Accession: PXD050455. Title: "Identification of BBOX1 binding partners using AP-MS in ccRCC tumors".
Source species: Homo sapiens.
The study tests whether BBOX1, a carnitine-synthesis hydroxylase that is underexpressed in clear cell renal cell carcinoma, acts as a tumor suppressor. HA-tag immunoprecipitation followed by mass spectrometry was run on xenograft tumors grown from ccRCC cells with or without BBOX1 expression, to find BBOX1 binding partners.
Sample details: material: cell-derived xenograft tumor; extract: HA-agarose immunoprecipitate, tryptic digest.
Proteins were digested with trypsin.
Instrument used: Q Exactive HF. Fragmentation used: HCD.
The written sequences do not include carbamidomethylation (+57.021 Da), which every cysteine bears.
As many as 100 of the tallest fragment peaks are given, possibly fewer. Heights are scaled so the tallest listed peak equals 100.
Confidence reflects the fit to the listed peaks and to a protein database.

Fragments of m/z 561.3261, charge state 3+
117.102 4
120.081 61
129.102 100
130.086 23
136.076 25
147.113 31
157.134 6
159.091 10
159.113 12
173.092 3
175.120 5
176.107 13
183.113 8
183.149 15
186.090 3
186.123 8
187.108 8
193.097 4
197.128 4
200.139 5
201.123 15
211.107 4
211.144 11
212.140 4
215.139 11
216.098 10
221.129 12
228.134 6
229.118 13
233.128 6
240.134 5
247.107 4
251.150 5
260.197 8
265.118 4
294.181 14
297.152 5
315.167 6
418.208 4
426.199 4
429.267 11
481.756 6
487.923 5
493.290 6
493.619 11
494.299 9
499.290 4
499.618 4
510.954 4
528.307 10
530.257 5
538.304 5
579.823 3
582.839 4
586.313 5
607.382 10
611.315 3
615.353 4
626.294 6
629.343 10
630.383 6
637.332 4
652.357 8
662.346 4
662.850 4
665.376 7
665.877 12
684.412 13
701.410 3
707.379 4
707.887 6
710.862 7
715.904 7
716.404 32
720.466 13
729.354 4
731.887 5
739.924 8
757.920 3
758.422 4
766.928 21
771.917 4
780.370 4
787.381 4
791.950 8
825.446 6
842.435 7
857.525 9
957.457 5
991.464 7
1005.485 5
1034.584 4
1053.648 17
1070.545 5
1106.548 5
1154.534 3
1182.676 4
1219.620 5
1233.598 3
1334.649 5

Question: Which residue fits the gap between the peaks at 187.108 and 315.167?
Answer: The difference is 128.059, which corresponds to glutamine (Q), residue mass 128.059.

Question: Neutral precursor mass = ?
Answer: That works out to 1680.956 Da: (m/z − 1.00728) × 3.

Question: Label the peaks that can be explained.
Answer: 129.102 y1-H2O; 120.081 immonium F; 147.113 y1; 130.086 y1-NH3; 1053.648 y9; 294.181 y2; 684.412 y12++; 720.466 y6; 159.113 a2; 429.267 y7++; 607.382 y5; 528.307 y14+++; 857.525 y7; 494.299 y4; 739.924 y13-NH3++; 791.950 y14++; 187.108 b2; 481.756 b9++; 315.167 b3; 825.446 b8; 297.152 b3-H2O; 538.304 b10++; 499.290 y13+++; 582.839 y10-H2O++; 611.315 b6-H2O

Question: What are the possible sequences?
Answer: VSQGKEPVHLLSLFK
Match probability: 0.99